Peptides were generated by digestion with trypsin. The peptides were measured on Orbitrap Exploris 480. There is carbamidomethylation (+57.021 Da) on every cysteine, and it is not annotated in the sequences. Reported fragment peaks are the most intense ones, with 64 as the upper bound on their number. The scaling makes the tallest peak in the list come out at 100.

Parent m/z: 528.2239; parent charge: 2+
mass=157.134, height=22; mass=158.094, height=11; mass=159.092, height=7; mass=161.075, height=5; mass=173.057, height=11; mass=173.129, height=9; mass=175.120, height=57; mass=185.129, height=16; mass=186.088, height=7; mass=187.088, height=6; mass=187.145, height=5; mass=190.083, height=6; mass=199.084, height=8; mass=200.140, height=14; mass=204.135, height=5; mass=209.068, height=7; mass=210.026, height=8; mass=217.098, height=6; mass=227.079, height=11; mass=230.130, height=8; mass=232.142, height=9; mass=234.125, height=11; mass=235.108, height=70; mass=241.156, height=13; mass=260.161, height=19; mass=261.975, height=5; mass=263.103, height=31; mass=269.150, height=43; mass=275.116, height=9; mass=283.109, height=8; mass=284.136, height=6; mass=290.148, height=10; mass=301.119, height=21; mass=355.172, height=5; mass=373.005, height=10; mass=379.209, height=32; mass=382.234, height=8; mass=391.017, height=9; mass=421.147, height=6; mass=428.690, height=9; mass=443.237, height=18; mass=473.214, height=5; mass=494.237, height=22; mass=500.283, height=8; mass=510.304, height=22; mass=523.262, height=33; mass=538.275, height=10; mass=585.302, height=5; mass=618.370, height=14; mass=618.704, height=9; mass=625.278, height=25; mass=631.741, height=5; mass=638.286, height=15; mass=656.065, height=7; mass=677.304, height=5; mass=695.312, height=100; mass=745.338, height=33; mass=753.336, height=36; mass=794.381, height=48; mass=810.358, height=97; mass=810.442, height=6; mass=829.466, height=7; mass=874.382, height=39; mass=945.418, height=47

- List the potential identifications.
  GGMGGAMDFGR
Conf.: 99%

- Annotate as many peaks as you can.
  y1 175.120; y2 232.142; y3 379.209; y4 494.237; y5 625.278; y7 753.336; y8 810.358; y1-NH3 158.094; int. GGA 186.088

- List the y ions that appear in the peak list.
  y1, y2, y3, y4, y5, y7 and y8.

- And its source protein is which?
  AAA+ ATPase domain-containing protein (CHLRE_12g485800v5, A8IL08), residues 234 to 244.